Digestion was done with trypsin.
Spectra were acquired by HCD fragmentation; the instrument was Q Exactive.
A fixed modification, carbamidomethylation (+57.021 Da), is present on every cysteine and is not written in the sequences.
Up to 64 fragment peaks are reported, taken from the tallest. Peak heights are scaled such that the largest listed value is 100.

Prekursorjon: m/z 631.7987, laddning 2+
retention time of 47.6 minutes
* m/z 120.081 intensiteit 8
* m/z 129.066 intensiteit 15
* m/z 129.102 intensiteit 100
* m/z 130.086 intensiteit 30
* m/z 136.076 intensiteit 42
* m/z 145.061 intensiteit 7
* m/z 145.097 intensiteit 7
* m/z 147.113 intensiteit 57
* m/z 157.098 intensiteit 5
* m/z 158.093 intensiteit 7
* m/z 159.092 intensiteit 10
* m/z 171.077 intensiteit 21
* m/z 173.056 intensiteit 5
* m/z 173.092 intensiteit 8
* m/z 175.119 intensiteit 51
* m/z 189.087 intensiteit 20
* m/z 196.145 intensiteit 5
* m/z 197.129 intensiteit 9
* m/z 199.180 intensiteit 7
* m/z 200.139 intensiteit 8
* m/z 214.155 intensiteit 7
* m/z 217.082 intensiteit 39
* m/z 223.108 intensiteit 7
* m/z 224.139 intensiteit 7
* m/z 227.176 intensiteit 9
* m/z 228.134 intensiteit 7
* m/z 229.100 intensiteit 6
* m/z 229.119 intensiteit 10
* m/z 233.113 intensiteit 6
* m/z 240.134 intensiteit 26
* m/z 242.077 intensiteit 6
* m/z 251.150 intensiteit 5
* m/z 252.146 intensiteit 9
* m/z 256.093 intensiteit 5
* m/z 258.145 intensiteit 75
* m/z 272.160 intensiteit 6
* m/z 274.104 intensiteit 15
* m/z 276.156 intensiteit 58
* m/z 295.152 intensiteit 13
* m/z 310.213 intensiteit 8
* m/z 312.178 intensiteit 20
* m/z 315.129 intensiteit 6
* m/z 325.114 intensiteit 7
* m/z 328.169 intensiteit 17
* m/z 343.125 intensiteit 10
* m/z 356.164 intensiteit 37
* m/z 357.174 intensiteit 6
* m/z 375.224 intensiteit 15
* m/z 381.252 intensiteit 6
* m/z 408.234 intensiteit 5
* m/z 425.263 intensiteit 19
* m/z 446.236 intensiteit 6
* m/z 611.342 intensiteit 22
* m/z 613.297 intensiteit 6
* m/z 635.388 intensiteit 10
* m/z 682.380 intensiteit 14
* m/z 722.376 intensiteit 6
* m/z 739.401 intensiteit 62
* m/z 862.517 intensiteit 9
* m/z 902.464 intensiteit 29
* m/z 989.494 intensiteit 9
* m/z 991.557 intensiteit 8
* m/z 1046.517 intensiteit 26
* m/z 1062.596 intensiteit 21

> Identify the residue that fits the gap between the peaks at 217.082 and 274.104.
The distance between the peaks is 57.022, which fits the residue mass of glycine (G), 57.021.

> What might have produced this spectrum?
TDGSYGAWLHR 99%

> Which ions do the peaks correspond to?
imm Y 136.076 | y1-NH3 158.093 | imm W 159.092 | y1 175.119 | a2 189.087 | b2 217.082 | b3-H2O 256.093 | b3 274.104 | y2-NH3 295.152 | y2 312.178 | b4-H2O 343.125 | y3-NH3 408.234 | y3 425.263 | y4 611.342 | y5 682.380 | y6-NH3 722.376 | y6 739.401 | y7 902.464 | y8 989.494 | y9 1046.517

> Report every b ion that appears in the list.
b2 and b3.